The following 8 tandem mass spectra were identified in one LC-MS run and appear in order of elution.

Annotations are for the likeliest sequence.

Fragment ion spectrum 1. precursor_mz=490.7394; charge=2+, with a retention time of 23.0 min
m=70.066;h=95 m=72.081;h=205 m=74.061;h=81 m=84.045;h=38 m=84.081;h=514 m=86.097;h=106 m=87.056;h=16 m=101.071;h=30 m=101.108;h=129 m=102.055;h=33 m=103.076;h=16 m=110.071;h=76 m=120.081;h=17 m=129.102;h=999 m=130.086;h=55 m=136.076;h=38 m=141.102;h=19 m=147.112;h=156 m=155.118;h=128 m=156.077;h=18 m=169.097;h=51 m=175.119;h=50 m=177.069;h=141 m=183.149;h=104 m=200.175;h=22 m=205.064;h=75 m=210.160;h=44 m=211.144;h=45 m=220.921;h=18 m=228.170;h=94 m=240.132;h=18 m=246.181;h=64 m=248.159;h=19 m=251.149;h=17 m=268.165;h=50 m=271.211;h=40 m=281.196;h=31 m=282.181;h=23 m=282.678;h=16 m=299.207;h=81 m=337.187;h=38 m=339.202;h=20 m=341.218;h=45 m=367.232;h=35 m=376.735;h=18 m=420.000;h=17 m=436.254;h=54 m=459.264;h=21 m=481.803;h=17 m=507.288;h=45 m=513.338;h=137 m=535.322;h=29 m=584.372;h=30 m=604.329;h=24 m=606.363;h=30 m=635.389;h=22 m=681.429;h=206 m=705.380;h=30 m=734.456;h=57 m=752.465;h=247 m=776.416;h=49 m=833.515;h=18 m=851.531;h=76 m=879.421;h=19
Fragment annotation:
  74.06 a1
  84.05 immonium Q-NH3
  84.08 immonium K-NH3
  86.10 immonium L/I
  101.07 immonium Q
  101.11 immonium K
  129.10 y1-H2O
  130.09 y1-NH3
  147.11 y1
  177.07 a2
  205.06 b2
  248.16 y2
  604.33 y5
  705.38 y6
  776.42 y7
  879.42 y8
Call: TCATDLQTK
Certainty: probable
Calculated monoisotopic mass: 979.4644 Da | Precursor error: -0.2 ppm | Protein's organism: Homo sapiens
Probable second peptide in the scan: KVAPAPAVVK, 2+, precursor 490.32. Ions: b2 228.17, y2 246.18, b3 299.21, y5 513.34, y6 584.37, b7 635.39, y7 681.43, b8 734.46, y8 752.47, y9 851.53

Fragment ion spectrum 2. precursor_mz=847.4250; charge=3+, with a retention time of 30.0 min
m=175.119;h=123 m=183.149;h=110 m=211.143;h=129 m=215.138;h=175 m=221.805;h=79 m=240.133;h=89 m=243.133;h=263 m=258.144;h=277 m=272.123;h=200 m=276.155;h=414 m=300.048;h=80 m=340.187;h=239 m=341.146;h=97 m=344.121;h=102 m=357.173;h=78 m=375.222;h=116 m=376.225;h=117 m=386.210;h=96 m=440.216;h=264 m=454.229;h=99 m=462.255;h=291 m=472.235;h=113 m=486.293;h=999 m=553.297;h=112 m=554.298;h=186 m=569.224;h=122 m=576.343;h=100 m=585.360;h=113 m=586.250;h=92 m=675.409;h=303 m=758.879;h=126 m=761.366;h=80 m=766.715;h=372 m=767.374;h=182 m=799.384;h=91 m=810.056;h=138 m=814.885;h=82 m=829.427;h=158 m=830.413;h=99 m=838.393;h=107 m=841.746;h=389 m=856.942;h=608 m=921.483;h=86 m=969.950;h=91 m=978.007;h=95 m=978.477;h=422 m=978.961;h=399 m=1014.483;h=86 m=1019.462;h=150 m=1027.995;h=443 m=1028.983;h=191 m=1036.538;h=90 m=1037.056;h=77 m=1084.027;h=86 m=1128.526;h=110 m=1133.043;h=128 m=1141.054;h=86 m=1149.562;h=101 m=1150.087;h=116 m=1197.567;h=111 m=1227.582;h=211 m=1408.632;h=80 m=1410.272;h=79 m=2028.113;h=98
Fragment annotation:
  183.15 internal PL-CO
  211.14 internal PL
  215.14 a2
  243.13 b2
  258.14 y2-H2O
  276.16 y2
  340.19 internal PLE
  344.12 internal NND
  357.17 b3
  454.23 internal QEVP
  486.29 y4
  569.22 b5-NH3
  585.36 y5
  586.25 b5
  758.88 y13 2+
  766.72 y20 3+
  799.38 b14 2+
  841.75 prec-NH3 3+
  856.94 y15 2+
  969.95 b17-NH3 2+
  978.01 y17 2+
  1019.46 b18-NH3 2+
  1028.00 b18 2+
  1084.03 y19-NH3 2+
  1133.04 b20 2+
  1141.05 y20-NH3 2+
  1149.56 y20 2+
  1197.57 b21 2+
Call: LENNDNKPVTNSRDTQEVPLEK
Certainty: probable
Calculated monoisotopic mass: 2539.2514 Da | Precursor error: +0.7 ppm

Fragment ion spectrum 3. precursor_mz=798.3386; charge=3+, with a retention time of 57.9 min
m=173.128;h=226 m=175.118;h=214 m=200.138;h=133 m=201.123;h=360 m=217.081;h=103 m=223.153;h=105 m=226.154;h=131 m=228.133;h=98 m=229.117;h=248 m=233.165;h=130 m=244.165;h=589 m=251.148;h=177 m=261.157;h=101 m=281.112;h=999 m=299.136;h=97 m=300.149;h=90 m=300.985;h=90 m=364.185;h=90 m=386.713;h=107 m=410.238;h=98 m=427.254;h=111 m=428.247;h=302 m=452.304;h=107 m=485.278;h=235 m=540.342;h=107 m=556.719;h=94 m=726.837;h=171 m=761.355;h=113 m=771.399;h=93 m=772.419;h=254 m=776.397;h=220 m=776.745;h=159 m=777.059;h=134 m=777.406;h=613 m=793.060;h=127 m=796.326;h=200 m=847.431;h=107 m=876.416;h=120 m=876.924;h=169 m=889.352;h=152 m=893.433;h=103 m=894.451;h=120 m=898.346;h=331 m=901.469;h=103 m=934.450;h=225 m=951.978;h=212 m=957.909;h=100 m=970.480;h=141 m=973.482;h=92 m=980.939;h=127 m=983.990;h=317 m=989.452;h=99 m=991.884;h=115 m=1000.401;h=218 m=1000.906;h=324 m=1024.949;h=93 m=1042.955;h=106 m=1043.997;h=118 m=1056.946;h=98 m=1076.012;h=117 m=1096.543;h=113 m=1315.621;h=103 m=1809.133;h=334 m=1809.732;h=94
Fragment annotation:
  201.12 a2
  229.12 b2
  281.11 y2
  300.15 b3
  410.24 b4-H2O
  428.25 b4
  796.33 b14 2+
  889.35 b16-H2O 2+
  898.35 b16 2+
  901.47 b8
  991.88 b18-NH3 2+
  1000.40 b18 2+
  1000.91 b18 2+ isotope
  1056.95 b19 2+
Call: VEAKKEESEESDDDM[+15.9949]GFGLFD
Certainty: probable
Calculated monoisotopic mass: 2391.9900 Da | Precursor error: +1.6 ppm | Protein's organism: Homo sapiens

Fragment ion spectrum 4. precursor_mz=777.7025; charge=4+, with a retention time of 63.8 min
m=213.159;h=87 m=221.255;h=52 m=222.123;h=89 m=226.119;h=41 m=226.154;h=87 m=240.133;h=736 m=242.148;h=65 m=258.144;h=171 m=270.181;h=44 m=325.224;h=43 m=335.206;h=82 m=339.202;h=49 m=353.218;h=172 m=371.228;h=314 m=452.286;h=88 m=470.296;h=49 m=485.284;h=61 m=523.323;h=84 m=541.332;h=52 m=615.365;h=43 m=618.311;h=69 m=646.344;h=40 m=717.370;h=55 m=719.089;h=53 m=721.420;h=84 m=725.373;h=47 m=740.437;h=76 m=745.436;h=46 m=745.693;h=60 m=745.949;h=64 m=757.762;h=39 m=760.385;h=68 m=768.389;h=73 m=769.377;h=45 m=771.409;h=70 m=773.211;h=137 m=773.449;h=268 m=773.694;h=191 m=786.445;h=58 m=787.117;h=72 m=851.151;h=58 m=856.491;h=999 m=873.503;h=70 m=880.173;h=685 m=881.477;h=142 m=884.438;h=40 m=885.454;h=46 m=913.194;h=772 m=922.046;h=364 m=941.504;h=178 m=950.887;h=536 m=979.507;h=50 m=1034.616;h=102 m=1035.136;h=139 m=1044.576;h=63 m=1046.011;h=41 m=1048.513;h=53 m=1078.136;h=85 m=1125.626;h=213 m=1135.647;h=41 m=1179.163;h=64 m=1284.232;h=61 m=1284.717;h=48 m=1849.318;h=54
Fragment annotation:
  213.16 internal IV
  226.12 internal PQ
  226.15 internal PK
  240.13 b2-H2O
  258.14 b2
  353.22 b3-H2O
  371.23 b3
  452.29 b4-H2O
  470.30 b4
  485.28 internal QRVT
  523.32 b5-H2O
  541.33 b5
  719.09 y20 3+
  740.44 y7
  745.44 y28 4+
  745.69 y28 4+ isotope
  745.95 y28 4+ 2nd isotope
  773.45 prec-NH3 4+
  773.69 prec-NH3 4+ isotope
  786.45 y22 3+
  856.49 y24 3+
  880.17 y25 3+
  913.19 y26 3+
  922.05 y17 2+
  950.89 y27 3+
  1034.62 y19 2+
  1078.14 y20 2+
  1135.65 y21 2+
  1179.16 y22 2+
  1284.23 y24 2+
Call: EKIVAPISDSPKPPPQRVTLTLPVLNAAR
Certainty: probable
Calculated monoisotopic mass: 3106.7867 Da | Precursor error: -1.9 ppm | Protein's organism: Homo sapiens

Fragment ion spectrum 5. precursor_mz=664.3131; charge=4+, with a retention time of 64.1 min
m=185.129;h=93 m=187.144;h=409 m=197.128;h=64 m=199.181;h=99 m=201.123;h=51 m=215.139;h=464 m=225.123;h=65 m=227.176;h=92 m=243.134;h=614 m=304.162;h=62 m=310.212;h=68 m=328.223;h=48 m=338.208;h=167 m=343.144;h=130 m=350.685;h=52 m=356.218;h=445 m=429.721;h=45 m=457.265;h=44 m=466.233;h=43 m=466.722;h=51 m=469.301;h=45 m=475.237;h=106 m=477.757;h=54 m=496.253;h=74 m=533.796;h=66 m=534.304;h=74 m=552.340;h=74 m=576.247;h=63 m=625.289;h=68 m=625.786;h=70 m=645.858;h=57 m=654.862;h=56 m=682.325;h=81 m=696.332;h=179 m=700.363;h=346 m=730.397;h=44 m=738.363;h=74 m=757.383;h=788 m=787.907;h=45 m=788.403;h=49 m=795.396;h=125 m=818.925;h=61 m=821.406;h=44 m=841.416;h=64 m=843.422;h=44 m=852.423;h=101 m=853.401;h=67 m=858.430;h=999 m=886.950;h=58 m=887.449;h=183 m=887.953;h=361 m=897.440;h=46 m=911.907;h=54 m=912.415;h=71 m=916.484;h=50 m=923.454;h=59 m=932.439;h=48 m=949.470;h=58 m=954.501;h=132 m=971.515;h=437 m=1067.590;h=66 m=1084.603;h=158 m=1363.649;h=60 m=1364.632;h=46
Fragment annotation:
  185.13 b2
  466.23 y8-H2O 2+
  466.72 y8-NH3 2+
  475.24 y8 2+
  576.25 b10 2+
  625.79 b11 2+
  682.33 b12 2+
  738.36 y6
  852.42 y7
  853.40 b15 2+
  932.44 y8-NH3
  949.47 y8
  1363.65 b12
Call: ALENDPDCRHVIPMNPNTDDLFK
Certainty: probable
Calculated monoisotopic mass: 2653.2265 Da | Precursor error: -1.2 ppm | Protein's organism: Homo sapiens
Probable second peptide in the scan: ELLLTGPGLEER, 2+, precursor 663.86. Ions: b2 243.13, y2 304.16, b3 356.22, b4 469.30, y6 700.36, y7 757.38, y8 858.43, y9 971.52, y10 1084.60

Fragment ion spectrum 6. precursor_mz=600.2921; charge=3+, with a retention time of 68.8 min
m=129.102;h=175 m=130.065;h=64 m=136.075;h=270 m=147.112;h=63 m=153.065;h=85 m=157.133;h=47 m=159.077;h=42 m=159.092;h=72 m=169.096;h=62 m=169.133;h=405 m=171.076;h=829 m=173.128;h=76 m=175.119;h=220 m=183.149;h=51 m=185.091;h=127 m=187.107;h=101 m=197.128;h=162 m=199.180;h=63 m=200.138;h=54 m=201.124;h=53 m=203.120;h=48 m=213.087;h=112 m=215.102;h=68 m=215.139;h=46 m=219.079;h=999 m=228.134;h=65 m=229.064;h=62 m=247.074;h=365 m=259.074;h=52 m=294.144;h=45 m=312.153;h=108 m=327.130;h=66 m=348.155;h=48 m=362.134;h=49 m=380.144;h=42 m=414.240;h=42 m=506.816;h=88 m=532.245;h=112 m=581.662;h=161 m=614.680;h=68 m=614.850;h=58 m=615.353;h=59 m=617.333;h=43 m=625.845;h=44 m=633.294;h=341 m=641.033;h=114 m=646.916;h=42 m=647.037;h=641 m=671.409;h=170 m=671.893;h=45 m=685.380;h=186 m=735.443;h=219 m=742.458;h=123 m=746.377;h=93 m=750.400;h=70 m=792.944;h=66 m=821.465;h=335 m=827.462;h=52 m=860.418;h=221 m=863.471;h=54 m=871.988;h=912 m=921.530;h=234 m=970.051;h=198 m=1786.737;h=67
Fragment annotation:
  136.08 immonium Y
  175.12 y1
  362.13 b3-H2O
  380.14 b3
  532.25 y4
  633.29 y5
  746.38 y6
  860.42 y7
Call: YSEVFEAINITNNER
Certainty: probable
Calculated monoisotopic mass: 1797.8533 Da | Precursor error: +0.6 ppm | Protein's organism: Homo sapiens

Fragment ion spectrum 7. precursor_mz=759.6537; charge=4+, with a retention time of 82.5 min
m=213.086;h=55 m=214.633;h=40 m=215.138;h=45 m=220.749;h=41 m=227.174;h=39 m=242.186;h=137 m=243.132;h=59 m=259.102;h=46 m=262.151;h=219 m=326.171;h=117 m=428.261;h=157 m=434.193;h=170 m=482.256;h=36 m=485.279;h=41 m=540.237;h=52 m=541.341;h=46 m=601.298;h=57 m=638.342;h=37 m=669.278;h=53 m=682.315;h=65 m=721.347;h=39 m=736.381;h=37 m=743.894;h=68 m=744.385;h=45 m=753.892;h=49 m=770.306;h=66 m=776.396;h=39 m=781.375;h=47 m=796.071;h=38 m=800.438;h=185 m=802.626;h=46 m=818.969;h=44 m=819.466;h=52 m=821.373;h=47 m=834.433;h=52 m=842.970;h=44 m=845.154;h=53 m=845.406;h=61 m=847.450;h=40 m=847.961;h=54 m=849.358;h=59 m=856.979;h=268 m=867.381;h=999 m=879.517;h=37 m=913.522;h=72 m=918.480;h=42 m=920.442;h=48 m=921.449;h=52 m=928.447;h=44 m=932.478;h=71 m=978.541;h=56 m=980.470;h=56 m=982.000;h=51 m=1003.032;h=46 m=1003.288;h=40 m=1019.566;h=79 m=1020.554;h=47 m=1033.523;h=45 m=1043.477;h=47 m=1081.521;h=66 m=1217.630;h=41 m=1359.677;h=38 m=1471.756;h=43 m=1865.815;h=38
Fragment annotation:
  215.14 internal TL
  227.17 internal LI
  242.19 b2
  243.13 internal LE
  262.15 y2
  434.19 y7 2+
  482.26 internal PGDLV
  540.24 y4
  669.28 y5
  743.89 b14 2+
  800.44 b15 2+
  856.98 b16 2+
  867.38 y7
  879.52 b9
  913.52 b17 2+
  980.47 y8
  1019.57 b19-H2O 2+
  1081.52 y9
Call: LKPGDLVGVNKDSYLILETLPTEYDSR
Certainty: probable
Calculated monoisotopic mass: 3034.5863 Da | Precursor error: -0.2 ppm | Protein's organism: Homo sapiens

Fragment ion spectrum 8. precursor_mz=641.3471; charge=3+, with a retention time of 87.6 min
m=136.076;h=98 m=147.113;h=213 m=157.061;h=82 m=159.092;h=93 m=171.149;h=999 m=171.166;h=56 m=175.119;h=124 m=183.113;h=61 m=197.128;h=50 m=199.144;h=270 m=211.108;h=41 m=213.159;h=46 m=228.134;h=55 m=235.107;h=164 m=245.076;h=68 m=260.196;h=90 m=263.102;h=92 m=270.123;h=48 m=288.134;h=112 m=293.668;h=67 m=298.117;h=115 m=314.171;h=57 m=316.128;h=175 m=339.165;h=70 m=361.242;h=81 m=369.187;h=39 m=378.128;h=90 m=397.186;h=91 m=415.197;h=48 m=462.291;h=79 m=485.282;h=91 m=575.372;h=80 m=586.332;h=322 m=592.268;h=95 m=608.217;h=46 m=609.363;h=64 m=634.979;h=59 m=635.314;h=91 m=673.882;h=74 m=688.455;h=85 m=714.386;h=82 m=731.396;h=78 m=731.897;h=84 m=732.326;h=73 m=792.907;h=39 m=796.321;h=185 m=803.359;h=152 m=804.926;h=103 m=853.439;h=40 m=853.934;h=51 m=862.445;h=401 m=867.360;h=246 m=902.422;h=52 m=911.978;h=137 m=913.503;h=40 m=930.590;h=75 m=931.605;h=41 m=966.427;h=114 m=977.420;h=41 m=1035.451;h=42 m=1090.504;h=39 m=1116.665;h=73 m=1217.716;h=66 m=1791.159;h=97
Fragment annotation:
  147.11 y1
  159.09 immonium W
  171.15 a2
  199.14 b2
  235.11 internal DF-CO
  245.08 internal DE
  260.20 y2
  263.10 internal DF
  270.12 internal TW-H2O
  288.13 internal TW
  314.17 b3
  361.24 y3
  378.13 internal DFD
  462.29 y4
  575.37 y5
  609.36 y10 2+
  673.88 y11 2+
  688.46 y6
  731.40 y12 2+
  731.90 y12 2+ isotope
  804.93 y13 2+
  853.44 y14-H2O 2+
  853.93 y14-NH3 2+
  862.45 y14 2+
  911.98 y15 2+
  930.59 y8
  1116.67 y9
  1217.72 y10
Call: VVDFDETWNKLLTTIK
Certainty: secure
Calculated monoisotopic mass: 1921.0197 Da | Precursor error: -0.1 ppm | Protein's organism: Homo sapiens

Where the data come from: Organism: Homo sapiens. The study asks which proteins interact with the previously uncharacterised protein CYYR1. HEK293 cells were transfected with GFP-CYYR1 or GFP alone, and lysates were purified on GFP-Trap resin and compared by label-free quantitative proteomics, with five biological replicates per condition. The sample: strain: HEK293; material: cell lysate; extract: GFP-Trap affinity pull-down. Enzyme: trypsin. Which instrument and fragmentation? Q Exactive HF-X and HCD.